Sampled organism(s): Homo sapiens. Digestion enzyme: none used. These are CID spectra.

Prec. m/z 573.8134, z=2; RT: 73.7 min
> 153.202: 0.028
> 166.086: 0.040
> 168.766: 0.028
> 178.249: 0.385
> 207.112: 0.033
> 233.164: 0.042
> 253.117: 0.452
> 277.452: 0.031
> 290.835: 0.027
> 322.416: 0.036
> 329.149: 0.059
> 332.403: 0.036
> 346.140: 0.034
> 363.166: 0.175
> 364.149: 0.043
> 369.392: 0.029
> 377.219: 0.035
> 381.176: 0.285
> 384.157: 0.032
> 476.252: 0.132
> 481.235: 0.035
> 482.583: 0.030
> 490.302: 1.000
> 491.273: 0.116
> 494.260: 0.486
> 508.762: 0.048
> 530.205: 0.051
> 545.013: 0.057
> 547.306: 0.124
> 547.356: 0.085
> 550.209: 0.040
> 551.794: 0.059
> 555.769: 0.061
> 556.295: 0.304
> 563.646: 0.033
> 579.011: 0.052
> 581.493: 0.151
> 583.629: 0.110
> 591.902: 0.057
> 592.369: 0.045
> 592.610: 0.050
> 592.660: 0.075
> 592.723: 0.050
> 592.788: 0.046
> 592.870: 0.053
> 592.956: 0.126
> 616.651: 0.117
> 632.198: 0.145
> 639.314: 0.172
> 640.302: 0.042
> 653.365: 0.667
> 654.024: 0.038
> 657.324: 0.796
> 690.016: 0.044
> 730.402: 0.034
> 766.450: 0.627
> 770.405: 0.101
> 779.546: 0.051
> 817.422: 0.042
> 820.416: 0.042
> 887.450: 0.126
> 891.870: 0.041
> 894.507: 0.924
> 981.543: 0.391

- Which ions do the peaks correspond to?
  166.086,y_1
253.117,y_2
381.176,y_3
494.260,y_4
657.324,y_5
770.405,y_6
377.219,b_3
490.302,b_4
653.365,b_5
766.450,b_6
894.507,b_7
981.543,b_8
491.273,b_8++
363.166,y_3-H2O
364.149,y_3-NH3
476.252,y_4-H2O
639.314,y_5-H2O
640.302,y_5-NH3

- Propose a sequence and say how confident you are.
  KTFIYLQSF
Confidence: 99%